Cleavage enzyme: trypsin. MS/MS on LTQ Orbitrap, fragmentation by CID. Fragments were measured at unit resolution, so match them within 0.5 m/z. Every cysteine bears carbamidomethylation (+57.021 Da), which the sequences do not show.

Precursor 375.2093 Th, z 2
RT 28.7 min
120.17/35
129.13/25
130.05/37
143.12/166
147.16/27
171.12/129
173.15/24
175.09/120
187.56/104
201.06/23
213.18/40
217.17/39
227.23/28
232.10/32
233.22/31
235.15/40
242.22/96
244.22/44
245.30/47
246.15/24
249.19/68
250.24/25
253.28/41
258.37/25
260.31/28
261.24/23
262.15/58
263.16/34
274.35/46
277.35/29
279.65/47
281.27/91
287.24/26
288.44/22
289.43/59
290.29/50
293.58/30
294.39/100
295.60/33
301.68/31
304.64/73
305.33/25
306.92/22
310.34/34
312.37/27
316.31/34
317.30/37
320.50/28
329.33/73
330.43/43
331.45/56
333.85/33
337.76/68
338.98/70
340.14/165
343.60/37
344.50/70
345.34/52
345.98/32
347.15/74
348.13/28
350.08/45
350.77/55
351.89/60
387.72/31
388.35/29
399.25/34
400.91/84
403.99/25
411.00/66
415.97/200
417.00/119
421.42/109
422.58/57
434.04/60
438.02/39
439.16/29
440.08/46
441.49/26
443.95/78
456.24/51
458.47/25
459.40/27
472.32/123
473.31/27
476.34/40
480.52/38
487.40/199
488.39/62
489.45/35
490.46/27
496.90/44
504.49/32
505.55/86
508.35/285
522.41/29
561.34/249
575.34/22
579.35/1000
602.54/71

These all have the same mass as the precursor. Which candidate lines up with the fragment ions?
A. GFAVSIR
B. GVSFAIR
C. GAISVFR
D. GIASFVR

It's D: GIASFVR. Matched b and y fragment ions: 4 for A, 6 for B, 8 for C and 12 for D.

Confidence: 99%
Ion assignments:
y1: 175.09
y3: 421.42
y4: 508.35
y5: 579.35
b2: 171.12
b3: 242.22
b4: 329.33
b5: 476.34
b6: 575.34
y5-H2O: 561.34
a2: 143.12
imm(F): 120.17